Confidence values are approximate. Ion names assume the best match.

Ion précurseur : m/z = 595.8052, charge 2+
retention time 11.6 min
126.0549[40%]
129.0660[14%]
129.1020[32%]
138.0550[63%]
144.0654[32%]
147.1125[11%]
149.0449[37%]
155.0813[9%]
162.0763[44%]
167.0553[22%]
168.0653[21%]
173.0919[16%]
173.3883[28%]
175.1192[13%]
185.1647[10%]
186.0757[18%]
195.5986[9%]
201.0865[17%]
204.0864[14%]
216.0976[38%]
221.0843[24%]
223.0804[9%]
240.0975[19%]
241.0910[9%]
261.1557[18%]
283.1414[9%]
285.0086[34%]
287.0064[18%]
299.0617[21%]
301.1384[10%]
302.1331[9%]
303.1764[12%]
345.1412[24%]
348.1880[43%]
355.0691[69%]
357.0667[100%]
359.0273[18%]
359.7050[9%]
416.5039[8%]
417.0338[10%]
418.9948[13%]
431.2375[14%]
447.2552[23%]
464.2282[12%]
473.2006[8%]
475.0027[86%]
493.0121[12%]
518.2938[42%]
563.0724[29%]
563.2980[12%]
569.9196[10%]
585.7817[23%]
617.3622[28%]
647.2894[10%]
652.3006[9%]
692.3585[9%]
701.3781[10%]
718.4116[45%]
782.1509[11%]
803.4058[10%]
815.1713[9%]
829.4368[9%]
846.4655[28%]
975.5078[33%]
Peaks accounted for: [(147.1125, "y1"), (261.1557, "y3"), (348.1880, "y4"), (447.2552, "y5"), (518.2938, "y6"), (617.3622, "y7"), (718.4116, "y8"), (359.7050, "y8^2+"), (846.4655, "y9"), (975.5078, "y10"), (216.0976, "b2"), (345.1412, "b3"), (473.2006, "b4"), (129.1020, "y1-18"), (701.3781, "y8-17"), (829.4368, "y9-17")]
Interpretation: TNEQTVAVSGGK - confident, 99%
Formula: C48H83N15O20
Theoretical neutral mass: 1189.5939 Da
Error: +1.7 ppm
Intensity explained: 27%
Bonds covered: 9 of 11
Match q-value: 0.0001
Order not fixed by the main ion series: T1-N2

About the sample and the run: Label-free metaproteomics of stool microbes from healthy volunteers and ulcerative colitis patients, run in parallel with 16S rRNA sequencing, to find proteins differing between the groups. A subset of samples was also enriched with a biotinylated fluorophosphonate probe to profile active serine hydrolases. Fecal microbes isolated by differential centrifugation; triflic acid protein extraction, reduction, alkylation, trypsin digestion (or FP-probe streptavidin enrichment); C18 desalting; 4 h nano C18 gradient; Orbitrap Fusion DDA, MS1 120K, MS2 30K. Cleaved with trypsin. Mass spectrometer Orbitrap Fusion, fragmentation HCD.